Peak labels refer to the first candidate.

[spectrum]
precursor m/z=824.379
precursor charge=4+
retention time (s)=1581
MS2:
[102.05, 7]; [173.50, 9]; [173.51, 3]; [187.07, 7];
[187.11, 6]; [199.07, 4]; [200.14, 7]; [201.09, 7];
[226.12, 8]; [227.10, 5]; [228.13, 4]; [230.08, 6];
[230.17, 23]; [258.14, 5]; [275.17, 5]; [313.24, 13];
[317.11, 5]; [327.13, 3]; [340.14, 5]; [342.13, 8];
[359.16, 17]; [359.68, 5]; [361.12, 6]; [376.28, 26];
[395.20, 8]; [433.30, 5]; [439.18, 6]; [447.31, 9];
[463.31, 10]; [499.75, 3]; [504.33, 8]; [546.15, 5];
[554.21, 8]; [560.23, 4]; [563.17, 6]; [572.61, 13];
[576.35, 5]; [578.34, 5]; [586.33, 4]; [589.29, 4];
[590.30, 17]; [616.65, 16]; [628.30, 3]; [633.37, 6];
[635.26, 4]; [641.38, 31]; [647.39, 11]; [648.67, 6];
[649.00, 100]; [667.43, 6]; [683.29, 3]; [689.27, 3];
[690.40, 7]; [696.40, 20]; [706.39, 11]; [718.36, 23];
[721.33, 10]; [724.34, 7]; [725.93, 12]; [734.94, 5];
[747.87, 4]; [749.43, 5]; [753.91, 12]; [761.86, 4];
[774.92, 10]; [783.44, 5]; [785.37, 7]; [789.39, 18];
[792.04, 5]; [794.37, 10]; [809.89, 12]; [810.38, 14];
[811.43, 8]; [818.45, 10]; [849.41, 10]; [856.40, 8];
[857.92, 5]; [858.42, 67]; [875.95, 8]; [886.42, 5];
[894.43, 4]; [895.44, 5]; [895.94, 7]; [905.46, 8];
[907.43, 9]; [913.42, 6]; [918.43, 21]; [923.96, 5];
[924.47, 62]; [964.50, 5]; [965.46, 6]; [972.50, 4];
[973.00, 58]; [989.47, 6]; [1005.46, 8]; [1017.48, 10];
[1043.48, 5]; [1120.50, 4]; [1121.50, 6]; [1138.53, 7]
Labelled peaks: 376.28 (y1 +K[TMT6plex]); 504.33 (y2 +Q); 633.37 (y3 +E); 690.40 (y4 +G); 818.45 (y6 +GA); 696.40 (y9++ +SK[TMT6plex]E); 753.91 (y10++ +D); 811.43 (y11++ +D); 875.95 (y12++ +E); 924.47 (y13++ +P); 616.65 (y13+++); 973.00 (y14++ +P); 649.00 (y14+++); 560.23 (b6); 689.27 (b7 +E); 317.11 (int(SDN)); 342.13 (int(PED)); 361.12 (int(DNM)); 439.18 (int(PPED)); 554.21 (int(PPEDD)); 102.05 (Imm-E); 230.17 (whole tag)
Plausible peptides:
1. GSSEQAESDNMDVPPEDDSK[TMT6plex]EGAGEQK[TMT6plex] (confidence 0.99)
Mods: a TMT 6/10/11-plex tag on K20 and a TMT 6/10/11-plex tag on K27 | Formula: C127[13C]8H214N34[15N]2O57S | Intensity explained: 39% | Bonds covered: 13 of 26 | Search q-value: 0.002 | Protein match: Interleukin enhancer-binding factor 3 (ILF3, Q12906) | Observed mass: 3293.487 Da | Order not fixed by the main ion series: G1-A6, S8-V13, S19-E21, G22-A23

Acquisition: This sample is of Homo sapiens origin. Sample details: material: pituitary tumour tissue; clinical group: non-functioning pituitary tumour; extract: TiO2 phosphopeptide enrichment; tmt channels: non-invasive/non-recurrent (126), invasive (127, 129), recurrent (130); fraction: bRPLC fraction 12. The protease here was trypsin. Acquired on LTQ Orbitrap with HCD.